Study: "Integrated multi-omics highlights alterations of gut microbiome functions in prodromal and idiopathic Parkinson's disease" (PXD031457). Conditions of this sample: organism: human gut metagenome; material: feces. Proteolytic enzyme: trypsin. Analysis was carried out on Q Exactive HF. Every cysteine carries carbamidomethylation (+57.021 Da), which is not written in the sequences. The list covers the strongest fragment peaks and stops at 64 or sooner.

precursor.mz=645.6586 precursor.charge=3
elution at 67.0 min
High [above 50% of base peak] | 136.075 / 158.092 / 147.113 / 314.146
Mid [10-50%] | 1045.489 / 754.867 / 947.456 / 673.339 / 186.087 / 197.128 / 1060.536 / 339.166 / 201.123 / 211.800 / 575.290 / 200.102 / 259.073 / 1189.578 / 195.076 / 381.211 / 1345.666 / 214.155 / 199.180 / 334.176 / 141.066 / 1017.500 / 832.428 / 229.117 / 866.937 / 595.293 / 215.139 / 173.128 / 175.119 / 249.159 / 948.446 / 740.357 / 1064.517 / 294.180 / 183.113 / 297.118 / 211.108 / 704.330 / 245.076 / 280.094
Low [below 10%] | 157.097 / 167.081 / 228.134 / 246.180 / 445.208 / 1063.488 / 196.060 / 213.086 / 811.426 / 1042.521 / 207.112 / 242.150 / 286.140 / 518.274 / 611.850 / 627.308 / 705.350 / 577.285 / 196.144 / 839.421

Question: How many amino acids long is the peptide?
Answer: It contains 17 residues.

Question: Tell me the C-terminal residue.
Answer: K = lysine.

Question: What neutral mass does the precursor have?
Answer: 1933.954 Da [(m/z − 1.00728) × 3].

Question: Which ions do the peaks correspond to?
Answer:
ion	m/z
y1	147.113
y2	294.180
y3	381.211
y4	518.274
y5	575.290
y6	704.330
y7	832.428
y8	947.456
y9	1060.536
y10	1189.578
y10++	595.293
y12	1345.666
y12++	673.339
y13++	754.867
b2	186.087
b3	314.146
y9-H2O	1042.521
y15-NH3++	866.937
b3-NH3	297.118
a2	158.092
internal GV	157.097
internal AQ	200.102
internal VE-CO	201.123
internal VE-H2O	211.108
internal QL-CO	214.155
internal VE	229.117
internal QL	242.150
internal GVE	286.140
internal LYG	334.176
imm(Y)	136.075

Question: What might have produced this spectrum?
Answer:
* NAQLYGVEIDKEGHSFK (almost certain)

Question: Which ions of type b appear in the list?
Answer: b2 and b3.

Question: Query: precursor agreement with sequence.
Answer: The theoretical value, m/z 645.6584, yields a relative error of +0.3 ppm.